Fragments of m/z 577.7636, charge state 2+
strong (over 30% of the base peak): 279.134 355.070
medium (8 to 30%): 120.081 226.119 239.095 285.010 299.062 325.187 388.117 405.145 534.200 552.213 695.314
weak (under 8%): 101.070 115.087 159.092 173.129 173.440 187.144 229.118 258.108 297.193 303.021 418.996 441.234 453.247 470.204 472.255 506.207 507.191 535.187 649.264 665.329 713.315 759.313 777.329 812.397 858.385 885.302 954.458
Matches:
1. QEM[+15.9949]FPQVPY (prob. 0.99)
Mods: oxidation on M3
Elemental formula: C53H75N11O16S
Theoretical neutral mass: 1153.5114 Da
Error: +1.1 ppm
Explained intensity: 62%
Cleavages seen: 6 of 8
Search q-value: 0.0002
Protein's organism: Homo sapiens
Interpreted peaks:
m/z 101.07: a1
m/z 120.08: F immonium
m/z 226.12: internal PQ
m/z 258.11: b2
m/z 279.13: y2
m/z 325.19: internal PQV
m/z 388.12: b3-NH3
m/z 405.15: b3
m/z 472.26: internal FPQV
m/z 534.20: b4-H2O
m/z 535.19: b4-NH3
m/z 552.21: b4
m/z 649.26: b5
m/z 759.31: b6-H2O
m/z 777.33: b6
m/z 812.40: b7-CH4SO
m/z 858.39: b7-H2O

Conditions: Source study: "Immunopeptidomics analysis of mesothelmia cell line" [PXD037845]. The sample was prepared from Homo sapiens. Protease: none. For these measurements the instrument was Orbitrap Fusion.